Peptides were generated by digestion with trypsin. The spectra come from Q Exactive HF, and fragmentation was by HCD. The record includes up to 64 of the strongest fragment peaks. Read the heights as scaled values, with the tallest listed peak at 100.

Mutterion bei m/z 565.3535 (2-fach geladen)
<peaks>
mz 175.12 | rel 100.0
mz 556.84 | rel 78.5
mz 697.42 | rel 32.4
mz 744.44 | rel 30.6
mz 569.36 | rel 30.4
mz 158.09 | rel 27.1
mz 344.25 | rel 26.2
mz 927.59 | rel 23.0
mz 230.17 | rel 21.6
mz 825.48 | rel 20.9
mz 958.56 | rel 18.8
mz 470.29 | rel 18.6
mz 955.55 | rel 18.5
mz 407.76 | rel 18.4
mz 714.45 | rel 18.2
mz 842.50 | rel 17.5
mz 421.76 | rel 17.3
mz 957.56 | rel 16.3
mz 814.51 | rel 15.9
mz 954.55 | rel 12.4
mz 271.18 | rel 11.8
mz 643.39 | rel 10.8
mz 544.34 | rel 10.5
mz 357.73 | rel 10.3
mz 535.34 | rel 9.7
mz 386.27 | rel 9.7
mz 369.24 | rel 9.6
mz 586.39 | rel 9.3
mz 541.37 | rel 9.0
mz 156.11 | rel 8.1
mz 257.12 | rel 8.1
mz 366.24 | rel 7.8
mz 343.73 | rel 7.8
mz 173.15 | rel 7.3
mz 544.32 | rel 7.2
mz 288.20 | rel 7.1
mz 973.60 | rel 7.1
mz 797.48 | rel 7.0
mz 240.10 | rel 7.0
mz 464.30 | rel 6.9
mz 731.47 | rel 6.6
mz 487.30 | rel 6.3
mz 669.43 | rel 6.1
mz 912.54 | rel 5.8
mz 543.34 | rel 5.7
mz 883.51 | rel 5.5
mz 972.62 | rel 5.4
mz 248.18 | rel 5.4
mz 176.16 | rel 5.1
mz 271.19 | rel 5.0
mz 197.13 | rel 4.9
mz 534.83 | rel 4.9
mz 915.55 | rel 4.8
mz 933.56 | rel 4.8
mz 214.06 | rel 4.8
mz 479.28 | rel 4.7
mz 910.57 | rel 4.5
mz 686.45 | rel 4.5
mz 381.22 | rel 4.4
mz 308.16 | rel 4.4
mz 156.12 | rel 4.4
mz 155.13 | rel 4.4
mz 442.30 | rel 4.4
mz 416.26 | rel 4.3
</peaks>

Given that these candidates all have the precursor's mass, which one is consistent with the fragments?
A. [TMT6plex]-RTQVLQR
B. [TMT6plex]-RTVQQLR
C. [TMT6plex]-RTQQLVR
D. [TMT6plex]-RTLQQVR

B. b and y ions matched to peaks: 7 for A, 12 for B, 4 for C and 4 for D.

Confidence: 99%
Fragment assignments:
| m/z | ion |
|---|---|
| 175.12 | y1 |
| 556.84 | p-NH3^2 |
| 697.42 | b4-NH3 |
| 744.44 | y6 |
| 569.36 | b3-NH3 |
| 158.09 | y1-NH3 |
| 230.17 | intact tag |
| 825.48 | b5-NH3 |
| 470.29 | b2-NH3 |
| 714.45 | b4 |
| 842.50 | b5 |
| 421.76 | b5^2 |
| 814.51 | a5 |
| 271.18 | y2-NH3 |
| 643.39 | y5 |
| 357.73 | b4^2 |
| 386.27 | b1 |
| 586.39 | b3 |
| 257.12 | QQ internal |
| 544.32 | y4 |
| 288.20 | y2 |
| 686.45 | a4 |
| 416.26 | y3 |